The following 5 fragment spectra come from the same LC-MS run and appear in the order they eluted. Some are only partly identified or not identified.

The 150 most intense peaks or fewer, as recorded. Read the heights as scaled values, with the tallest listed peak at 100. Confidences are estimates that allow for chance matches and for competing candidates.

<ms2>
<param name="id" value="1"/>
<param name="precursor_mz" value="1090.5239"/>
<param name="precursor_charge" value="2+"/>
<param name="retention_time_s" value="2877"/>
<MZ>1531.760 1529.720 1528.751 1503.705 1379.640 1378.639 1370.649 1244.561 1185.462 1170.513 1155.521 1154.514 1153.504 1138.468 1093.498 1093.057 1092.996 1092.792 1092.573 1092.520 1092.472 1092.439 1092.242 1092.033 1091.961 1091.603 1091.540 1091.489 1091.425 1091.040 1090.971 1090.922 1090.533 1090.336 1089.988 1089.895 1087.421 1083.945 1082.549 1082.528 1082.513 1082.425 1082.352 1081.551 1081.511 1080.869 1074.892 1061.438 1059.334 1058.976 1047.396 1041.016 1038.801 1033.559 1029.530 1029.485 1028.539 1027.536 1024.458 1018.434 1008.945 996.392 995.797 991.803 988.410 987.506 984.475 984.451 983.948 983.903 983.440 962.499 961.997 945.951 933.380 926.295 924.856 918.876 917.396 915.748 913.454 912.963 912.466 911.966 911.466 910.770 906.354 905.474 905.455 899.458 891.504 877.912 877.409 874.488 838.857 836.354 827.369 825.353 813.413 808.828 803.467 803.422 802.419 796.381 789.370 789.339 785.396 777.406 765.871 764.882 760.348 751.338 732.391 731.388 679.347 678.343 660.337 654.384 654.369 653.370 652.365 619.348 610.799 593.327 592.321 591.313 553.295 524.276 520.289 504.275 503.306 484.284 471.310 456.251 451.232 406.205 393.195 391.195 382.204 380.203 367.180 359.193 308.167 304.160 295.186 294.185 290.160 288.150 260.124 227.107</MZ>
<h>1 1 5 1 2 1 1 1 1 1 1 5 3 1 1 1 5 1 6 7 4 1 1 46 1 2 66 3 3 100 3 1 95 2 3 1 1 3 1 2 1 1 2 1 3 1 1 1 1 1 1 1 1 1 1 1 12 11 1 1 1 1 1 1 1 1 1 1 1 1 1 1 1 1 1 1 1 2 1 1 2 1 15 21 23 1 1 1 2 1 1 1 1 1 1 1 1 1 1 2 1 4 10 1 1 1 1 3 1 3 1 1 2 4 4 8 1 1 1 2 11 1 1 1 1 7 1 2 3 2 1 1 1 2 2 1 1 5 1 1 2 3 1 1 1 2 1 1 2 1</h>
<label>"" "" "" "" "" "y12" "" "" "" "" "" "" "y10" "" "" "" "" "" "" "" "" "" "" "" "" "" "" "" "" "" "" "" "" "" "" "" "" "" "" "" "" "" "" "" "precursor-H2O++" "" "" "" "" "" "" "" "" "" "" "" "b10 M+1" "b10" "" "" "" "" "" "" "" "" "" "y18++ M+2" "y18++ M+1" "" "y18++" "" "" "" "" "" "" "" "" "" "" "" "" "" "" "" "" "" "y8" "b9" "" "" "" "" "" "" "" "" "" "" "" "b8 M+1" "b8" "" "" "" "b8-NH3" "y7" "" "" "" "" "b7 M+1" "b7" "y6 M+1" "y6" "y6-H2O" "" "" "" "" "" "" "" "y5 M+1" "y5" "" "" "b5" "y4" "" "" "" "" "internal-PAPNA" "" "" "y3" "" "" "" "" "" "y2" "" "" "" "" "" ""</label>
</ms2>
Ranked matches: {"TLHPAPNAPQPC(+47.98)QVSSLSER": "85%"}
PTMs: trioxidation on C12; Formula: C90H146N28O33S; Bond coverage: 13 of 19; Residues whose order the peaks leave open: T1-L2, H3-A5, P6-N7, P11-C12, E19-R20

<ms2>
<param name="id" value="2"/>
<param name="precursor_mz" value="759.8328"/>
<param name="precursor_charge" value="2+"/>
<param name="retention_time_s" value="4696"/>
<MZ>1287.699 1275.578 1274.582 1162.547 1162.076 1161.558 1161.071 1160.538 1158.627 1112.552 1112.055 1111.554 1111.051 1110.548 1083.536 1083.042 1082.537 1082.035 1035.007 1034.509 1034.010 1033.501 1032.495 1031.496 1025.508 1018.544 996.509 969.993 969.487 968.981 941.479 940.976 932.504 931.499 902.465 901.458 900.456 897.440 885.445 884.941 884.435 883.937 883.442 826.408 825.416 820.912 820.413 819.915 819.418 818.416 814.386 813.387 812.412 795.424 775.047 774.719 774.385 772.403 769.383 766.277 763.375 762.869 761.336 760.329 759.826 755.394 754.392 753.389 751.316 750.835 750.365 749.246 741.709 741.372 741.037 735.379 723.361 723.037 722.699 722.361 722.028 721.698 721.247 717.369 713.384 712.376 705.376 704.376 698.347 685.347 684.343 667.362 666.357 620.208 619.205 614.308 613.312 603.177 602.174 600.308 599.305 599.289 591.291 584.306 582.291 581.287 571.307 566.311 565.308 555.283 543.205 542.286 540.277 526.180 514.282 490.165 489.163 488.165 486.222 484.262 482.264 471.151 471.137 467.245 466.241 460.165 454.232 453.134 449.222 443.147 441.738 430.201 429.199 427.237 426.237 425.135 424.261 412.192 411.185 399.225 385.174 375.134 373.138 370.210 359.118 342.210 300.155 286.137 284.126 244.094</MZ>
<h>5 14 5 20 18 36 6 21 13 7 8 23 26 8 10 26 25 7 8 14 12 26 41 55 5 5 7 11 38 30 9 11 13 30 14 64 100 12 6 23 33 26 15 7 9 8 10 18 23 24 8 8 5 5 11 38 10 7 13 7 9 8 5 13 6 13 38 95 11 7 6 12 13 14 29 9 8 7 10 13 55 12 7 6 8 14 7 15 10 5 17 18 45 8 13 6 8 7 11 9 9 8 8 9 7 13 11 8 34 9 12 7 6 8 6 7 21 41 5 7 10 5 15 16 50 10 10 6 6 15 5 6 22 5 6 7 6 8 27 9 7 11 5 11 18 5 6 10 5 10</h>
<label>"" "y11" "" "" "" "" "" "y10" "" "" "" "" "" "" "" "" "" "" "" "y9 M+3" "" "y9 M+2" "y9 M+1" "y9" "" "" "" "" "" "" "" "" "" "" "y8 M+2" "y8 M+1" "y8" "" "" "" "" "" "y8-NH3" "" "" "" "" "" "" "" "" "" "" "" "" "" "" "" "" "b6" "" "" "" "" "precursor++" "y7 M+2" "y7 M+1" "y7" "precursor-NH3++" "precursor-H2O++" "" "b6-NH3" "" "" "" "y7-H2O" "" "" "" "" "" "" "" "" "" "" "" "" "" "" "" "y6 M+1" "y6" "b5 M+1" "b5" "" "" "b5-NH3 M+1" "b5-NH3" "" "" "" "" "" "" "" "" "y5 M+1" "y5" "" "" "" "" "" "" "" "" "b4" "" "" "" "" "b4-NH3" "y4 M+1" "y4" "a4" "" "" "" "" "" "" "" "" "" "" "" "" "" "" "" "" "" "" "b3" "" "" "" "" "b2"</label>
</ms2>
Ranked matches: {"NEN(+0.98)EMFSTVFSGR": "85%", "N(+0.98)ENEMFSTVFSGR": "10%"}
Same sequence; the site is what is uncertain.
PTMs: deamidation on N3; Formula: C64H95N17O24S; Bond coverage: 8 of 12; Residues whose order the peaks leave open: N1-E2, F10-R13

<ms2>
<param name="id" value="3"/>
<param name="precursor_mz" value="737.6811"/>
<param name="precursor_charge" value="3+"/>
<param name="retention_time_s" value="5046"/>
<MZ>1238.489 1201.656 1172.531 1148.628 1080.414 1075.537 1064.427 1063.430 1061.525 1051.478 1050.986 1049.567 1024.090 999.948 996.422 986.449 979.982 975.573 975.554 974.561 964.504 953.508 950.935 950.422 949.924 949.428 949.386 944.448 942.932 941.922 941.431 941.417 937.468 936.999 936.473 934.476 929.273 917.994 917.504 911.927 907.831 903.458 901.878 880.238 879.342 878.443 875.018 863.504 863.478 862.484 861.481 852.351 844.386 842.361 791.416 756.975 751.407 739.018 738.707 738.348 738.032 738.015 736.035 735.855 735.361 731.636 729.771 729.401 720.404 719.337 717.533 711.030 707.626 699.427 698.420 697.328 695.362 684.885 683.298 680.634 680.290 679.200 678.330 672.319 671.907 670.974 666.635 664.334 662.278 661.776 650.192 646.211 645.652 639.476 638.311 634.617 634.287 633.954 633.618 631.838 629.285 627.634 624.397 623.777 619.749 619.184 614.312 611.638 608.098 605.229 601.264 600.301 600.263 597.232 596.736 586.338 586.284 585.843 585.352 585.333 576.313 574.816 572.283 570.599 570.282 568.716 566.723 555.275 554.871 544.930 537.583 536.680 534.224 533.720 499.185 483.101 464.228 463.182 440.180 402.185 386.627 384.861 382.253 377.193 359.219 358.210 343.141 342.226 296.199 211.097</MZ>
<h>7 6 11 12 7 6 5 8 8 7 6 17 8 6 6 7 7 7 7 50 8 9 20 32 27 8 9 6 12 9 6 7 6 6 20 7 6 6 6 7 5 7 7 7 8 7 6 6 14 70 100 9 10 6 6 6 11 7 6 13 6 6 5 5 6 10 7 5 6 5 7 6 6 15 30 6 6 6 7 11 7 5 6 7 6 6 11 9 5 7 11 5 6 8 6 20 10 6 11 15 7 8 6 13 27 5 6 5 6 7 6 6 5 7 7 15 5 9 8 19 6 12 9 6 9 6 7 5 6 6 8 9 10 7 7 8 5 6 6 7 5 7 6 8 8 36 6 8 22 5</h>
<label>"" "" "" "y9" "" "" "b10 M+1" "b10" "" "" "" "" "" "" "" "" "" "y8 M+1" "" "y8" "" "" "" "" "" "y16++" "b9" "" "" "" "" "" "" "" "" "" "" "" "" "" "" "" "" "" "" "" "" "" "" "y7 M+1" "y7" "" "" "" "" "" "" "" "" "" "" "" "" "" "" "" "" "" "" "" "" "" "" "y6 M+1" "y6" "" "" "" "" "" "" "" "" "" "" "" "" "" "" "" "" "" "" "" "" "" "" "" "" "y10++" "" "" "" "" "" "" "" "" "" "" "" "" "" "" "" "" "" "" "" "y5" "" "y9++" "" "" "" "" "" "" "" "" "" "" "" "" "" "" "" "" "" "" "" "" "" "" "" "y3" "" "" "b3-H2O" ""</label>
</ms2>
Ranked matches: {"LTVPDDIAANC(+71.04)IYLNIPNK and an iron(III) ion in place of three protons (+52.911 Da), position not fixed by the fragments": "40%"}

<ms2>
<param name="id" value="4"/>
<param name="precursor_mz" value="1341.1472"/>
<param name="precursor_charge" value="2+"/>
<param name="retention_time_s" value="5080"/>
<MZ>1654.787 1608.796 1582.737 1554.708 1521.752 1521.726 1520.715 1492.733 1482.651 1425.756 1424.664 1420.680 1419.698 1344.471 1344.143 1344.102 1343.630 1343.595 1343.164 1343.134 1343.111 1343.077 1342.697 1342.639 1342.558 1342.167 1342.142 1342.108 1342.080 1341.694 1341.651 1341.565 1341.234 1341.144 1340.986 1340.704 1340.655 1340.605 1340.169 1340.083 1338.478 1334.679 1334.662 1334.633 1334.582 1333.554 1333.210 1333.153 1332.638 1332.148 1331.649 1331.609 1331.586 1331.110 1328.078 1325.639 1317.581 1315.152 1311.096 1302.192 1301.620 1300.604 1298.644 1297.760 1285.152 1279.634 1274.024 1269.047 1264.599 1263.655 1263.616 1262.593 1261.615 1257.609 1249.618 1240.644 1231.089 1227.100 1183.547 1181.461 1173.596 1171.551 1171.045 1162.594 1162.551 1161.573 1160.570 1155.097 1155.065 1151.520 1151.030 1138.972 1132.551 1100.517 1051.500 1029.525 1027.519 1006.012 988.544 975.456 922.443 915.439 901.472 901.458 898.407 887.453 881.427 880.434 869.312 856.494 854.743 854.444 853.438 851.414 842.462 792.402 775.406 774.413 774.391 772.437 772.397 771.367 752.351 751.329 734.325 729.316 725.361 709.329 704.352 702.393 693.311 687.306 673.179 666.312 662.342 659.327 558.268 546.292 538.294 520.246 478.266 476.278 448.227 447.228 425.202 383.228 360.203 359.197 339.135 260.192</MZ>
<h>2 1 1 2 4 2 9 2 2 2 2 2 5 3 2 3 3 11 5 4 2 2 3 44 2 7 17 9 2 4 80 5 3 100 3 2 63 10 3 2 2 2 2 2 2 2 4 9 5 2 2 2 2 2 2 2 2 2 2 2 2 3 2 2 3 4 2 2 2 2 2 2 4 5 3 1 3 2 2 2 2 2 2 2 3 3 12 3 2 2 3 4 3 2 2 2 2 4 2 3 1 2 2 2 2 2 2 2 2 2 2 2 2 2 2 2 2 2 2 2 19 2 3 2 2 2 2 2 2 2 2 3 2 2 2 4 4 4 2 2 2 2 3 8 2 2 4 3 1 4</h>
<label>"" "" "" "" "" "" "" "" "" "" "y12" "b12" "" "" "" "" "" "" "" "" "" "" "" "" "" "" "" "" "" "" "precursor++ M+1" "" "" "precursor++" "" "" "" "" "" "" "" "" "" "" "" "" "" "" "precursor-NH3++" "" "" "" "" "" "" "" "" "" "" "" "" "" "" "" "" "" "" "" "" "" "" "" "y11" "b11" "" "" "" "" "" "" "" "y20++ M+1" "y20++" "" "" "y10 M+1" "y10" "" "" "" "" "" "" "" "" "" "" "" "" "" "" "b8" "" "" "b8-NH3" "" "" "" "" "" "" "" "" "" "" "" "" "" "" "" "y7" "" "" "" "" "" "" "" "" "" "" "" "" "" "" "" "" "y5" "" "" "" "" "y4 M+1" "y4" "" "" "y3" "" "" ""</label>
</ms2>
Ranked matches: {"NLLEN(+0.98)SGWITQYTPYQPEVSQGR": "40%", "NLLENSGWITQ(+0.98)YTPYQPEVSQGR": "20%", "N(+0.98)LLENSGWITQYTPYQPEVSQGR": "15%", "NLLENSGWITQYTPYQPEVSQGR selected as M+1": "10%"}

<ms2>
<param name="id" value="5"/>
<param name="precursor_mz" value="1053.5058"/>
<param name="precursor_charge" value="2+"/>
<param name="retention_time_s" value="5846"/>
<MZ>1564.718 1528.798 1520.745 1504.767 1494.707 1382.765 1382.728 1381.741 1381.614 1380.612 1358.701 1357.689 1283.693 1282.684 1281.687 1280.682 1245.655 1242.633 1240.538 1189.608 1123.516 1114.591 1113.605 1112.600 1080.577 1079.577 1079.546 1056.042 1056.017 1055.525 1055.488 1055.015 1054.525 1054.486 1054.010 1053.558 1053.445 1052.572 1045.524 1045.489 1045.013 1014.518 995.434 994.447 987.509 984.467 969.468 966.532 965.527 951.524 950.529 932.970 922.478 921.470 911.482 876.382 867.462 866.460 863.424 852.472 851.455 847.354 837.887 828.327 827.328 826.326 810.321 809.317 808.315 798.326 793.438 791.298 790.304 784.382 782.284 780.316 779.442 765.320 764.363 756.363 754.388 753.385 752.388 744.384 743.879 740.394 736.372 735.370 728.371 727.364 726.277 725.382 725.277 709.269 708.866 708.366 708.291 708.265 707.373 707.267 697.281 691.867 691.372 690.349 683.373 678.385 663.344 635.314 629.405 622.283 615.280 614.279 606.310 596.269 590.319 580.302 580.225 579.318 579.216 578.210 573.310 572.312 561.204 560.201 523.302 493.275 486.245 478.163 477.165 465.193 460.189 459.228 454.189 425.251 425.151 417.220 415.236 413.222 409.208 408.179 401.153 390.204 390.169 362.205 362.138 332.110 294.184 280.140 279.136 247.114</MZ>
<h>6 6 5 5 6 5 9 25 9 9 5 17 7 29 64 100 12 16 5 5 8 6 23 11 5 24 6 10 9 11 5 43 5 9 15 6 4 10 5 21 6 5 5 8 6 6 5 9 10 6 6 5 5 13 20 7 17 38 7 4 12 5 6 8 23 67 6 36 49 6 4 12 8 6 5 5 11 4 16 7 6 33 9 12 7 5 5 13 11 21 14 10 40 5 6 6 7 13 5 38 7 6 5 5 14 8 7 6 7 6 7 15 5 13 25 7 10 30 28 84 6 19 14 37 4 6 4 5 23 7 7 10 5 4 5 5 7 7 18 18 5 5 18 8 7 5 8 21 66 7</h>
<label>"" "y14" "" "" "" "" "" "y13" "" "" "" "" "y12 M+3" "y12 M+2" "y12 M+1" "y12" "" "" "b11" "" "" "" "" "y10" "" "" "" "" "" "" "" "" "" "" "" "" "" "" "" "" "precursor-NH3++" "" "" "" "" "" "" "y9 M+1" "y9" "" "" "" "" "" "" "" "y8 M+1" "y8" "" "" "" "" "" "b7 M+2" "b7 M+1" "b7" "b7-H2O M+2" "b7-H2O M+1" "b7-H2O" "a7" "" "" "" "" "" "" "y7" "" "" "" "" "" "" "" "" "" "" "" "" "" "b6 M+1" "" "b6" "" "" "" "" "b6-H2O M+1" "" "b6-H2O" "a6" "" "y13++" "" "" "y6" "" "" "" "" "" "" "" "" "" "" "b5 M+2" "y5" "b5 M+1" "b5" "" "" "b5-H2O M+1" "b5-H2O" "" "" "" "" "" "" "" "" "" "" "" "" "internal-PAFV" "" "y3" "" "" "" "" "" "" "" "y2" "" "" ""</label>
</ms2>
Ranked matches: {"(+26.02)-YADDSFTPAFVSTVGIDFK": "90%"}
PTMs: an acetaldehyde adduct on the N-terminus; Bond coverage: 11 of 18; Residues whose order the peaks leave open: Y1-S5, P8-A9, G15-I16, F18-K19

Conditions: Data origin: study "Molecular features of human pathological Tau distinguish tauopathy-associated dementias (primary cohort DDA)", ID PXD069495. Species: Homo sapiens. Sample details: material: cerebral cortex; clinical group: chronic traumatic encephalopathy; extract: sarkosyl-insoluble fraction. Proteolysis was carried out with trypsin. The spectra were recorded on timsTOF Pro.